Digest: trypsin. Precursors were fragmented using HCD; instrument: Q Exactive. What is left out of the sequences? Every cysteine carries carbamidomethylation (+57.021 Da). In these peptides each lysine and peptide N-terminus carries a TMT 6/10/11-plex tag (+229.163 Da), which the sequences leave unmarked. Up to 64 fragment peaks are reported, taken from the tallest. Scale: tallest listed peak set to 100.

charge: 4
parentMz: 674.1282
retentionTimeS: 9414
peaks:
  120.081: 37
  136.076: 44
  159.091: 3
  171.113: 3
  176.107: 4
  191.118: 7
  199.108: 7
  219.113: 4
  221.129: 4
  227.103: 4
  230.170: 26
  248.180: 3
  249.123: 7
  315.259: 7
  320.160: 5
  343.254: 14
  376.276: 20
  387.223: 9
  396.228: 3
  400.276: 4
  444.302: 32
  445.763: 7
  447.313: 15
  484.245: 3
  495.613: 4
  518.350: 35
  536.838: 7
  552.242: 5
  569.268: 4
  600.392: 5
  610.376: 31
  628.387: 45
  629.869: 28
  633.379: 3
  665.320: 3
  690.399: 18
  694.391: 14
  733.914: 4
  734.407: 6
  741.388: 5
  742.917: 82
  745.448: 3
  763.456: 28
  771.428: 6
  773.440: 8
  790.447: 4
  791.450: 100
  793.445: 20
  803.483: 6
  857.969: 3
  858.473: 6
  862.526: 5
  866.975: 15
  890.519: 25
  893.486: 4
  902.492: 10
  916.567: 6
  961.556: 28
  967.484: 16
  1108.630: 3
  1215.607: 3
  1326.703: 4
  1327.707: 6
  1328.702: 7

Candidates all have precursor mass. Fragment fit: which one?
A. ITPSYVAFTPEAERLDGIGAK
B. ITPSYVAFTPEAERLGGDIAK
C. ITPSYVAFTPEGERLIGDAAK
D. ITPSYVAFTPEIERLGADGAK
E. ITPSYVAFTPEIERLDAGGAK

Candidate C: ITPSYVAFTPEGERLIGDAAK. b and y ions matched: 16 for A, 16 for B, 22 for C, 17 for D and 16 for E.

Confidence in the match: confident, 99%
Fragment assignments: 376.276 (y1+); 447.313 (y2+); 518.350 (y3+); 633.379 (y4+); 690.399 (y5+); 803.483 (y6+); 916.567 (y7+); 536.838 (y8++); 629.869 (y10++); 694.391 (y11++); 742.917 (y12++); 495.613 (y12+++); 793.445 (y13++); 866.975 (y14++); 902.492 (y15++); 343.254 (b1+); 444.302 (b2+); 628.387 (b4+); 791.450 (b5+); 890.519 (b6+); 961.556 (b7+); 1108.630 (b8+); 733.914 (y12-H2O++); 734.407 (y12-NH3++); 857.969 (y14-H2O++); 893.486 (y15-H2O++); 610.376 (b4-H2O+); 773.440 (b5-H2O+); 315.259 (a1+); 600.392 (a4+); 763.456 (a5+); 862.526 (a6+); 171.113 (internal-VA); 191.118 (internal-AF-CO); 199.108 (internal-TP); 219.113 (internal-AF); 221.129 (internal-FT-CO); 227.103 (internal-PE); 249.123 (internal-FT); 320.160 (internal-AFT); 569.268 (internal-PEGER); 120.081 (Imm-F); 136.076 (Imm-Y); 230.170 (tag ion); 858.473 (y14-H2O++ isotope)